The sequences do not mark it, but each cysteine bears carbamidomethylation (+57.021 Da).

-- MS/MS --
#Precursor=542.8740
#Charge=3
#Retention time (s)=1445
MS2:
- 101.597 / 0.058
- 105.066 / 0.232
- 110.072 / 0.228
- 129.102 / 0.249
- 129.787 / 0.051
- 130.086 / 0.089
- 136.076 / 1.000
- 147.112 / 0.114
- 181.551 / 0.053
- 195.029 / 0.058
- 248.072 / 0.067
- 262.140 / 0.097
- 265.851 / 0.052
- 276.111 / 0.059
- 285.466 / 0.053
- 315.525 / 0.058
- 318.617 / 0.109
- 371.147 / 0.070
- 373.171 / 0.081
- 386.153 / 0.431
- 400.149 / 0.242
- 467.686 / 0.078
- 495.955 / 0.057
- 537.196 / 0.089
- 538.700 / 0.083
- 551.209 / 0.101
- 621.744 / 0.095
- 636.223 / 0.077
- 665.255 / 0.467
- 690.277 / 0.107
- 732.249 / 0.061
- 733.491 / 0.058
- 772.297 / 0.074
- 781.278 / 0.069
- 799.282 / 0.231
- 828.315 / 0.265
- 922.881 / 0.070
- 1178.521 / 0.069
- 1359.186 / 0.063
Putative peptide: SCHHGGYYNCEDK
Certainty: 0.99
Formula: C66H91N21O24S2
Calculated monoisotopic mass: 1625.5987 Da
Precursor error: +0.9 ppm
Backbone bonds with an ion: 8 of 12
Protein: Tissue alpha-L-fucosidase (FUCA1, P04066)
Location: 270-282
Order taken from the database: S1-C2, H4-G6, C10-E11
Peak annotations:
H immonium: 110.072
y1-H2O+: 129.102
y1-NH3+: 130.086
Y immonium: 136.076
y1+: 147.112
b2+: 248.072
y2+: 262.140
y4++: 276.111
b6++: 318.617
y3-H2O+: 373.171
b7++: 400.149
precursor-NH3+++: 537.196
b9++: 538.700
y4+: 551.209
y10++: 621.744
b6+: 636.223
y5+: 665.255
y11++: 690.277
b12-NH3++: 732.249
b7-H2O+: 781.278
b7+: 799.282
y6+: 828.315

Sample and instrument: The sample derives from Homo sapiens. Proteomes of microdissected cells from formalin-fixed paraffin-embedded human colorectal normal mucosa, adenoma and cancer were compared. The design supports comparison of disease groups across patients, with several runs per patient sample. The sample: material: colorectal tissue, microdissected cells (FFPE); clinical group: normal mucosa. How were the ions fragmented? By HCD.